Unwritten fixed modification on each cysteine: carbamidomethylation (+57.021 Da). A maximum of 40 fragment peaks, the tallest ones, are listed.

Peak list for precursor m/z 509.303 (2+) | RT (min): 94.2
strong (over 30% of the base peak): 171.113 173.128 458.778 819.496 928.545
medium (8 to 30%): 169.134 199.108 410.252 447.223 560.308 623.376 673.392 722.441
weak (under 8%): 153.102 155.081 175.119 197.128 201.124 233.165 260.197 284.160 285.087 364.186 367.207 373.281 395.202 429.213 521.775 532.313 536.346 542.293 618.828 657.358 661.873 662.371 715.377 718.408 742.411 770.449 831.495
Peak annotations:
mz,ion
260.197,y2
373.281,y3
536.346,y4
623.376,y5
722.441,y6
819.496,y7
410.252,y7^2
458.778,y8^2
199.108,b2
171.113,a2
169.134,int PV-CO
197.128,int PV
284.160,int PVS
364.186,int SYL
447.223,int PVSY
560.308,int PVSYL
657.358,int PPVSYL
673.392,int PVSYLL
Best candidate: TPPVSYLLK (almost certain)
Formula: C49H80N10O13; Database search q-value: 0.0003

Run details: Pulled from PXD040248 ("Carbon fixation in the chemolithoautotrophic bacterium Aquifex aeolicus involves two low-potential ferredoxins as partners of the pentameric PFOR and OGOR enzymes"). Sample origin: Aquifex aeolicus. Recorded for this sample: strain: VF5; material: cells; medium: SME mineral medium with thiosulfate under H2/CO2; time: late exponential phase; extract: total protein extract (5% SDS), S-Trap digestion. The enzyme used for digestion was trypsin. Instrument and fragmentation method: Q Exactive, HCD.